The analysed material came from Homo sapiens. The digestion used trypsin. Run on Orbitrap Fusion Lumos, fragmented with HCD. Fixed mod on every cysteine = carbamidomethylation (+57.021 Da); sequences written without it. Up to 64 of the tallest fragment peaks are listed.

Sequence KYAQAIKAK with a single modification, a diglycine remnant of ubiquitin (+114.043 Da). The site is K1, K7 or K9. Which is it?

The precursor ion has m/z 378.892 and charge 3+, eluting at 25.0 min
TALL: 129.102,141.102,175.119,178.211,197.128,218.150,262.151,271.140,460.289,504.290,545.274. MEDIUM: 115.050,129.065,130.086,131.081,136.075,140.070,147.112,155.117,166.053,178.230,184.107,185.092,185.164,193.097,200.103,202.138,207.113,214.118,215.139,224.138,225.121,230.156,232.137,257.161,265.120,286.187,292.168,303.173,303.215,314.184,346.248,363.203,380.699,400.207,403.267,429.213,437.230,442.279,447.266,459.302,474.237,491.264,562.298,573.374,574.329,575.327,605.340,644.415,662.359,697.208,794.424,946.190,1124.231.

A fit to y_1 at 147.112 and y_2 at 218.150 is obtained with K7 and not with K9. Fits K7, not K1: b_3 at 363.203, y_3 at 460.289 and y_4 at 573.374. Answer: K7 (KYAQAIK(+114.04)AK).

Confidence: 0.99
Peaks accounted for:
129.102 y_1-H2O
130.086 y_1-NH3
136.075 Imm-Y
147.112 y_1
218.150 y_2
271.140 internal-AQA
292.168 b_2
363.203 b_3
442.279 y_3-H2O
460.289 y_3
474.237 b_4-NH3
491.264 b_4
545.274 b_5-NH3
562.298 b_5
573.374 y_4
644.415 y_5